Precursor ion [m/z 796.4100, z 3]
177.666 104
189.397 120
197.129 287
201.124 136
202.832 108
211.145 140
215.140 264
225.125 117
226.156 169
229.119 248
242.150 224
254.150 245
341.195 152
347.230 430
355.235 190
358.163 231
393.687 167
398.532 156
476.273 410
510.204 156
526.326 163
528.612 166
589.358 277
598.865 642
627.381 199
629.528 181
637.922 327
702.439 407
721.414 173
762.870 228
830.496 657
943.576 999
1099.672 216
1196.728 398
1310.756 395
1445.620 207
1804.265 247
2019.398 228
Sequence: ELDLSNNC[Carbamidomethyl]MGGPGVLQLLESLK (high)
Modified residues: carbamidomethylation on C8
Calculated monoisotopic mass: 2386.1872 Da
Intensity explained: 67%
Cleavages seen: 12 of 21
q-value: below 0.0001
Source protein: Ribonuclease inhibitor (Rnh1, Q91VI7)
Position in protein: 397-418
Measured neutral mass: 2386.208 Da
Stretches of unproven order: E1-D3, L4-C8, G13-V14, S20-K22
What each peak is:
- internal LS, 201.124
- a2+, 215.140
- b2-H2O+, 225.125
- internal LD, 229.119
- internal LQ, 242.150
- internal PGV, 254.150
- y3+, 347.230
- internal LQL, 355.235
- b3+, 358.163
- y4+, 476.273
- y5+, 589.358
- y11++, 598.865
- y12++, 627.381
- y6+, 702.439
- y14++, 721.414
- y7+, 830.496
- y8+, 943.576
- y10+, 1099.672
- y11+, 1196.728
- y13+, 1310.756

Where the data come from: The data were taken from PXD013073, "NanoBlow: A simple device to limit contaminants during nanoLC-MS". Origin (species): Mus musculus. Sample details: material: brain tryptic digest; dose: 100 ng peptide injected. The protease here was trypsin. Measured on Q Exactive (HCD).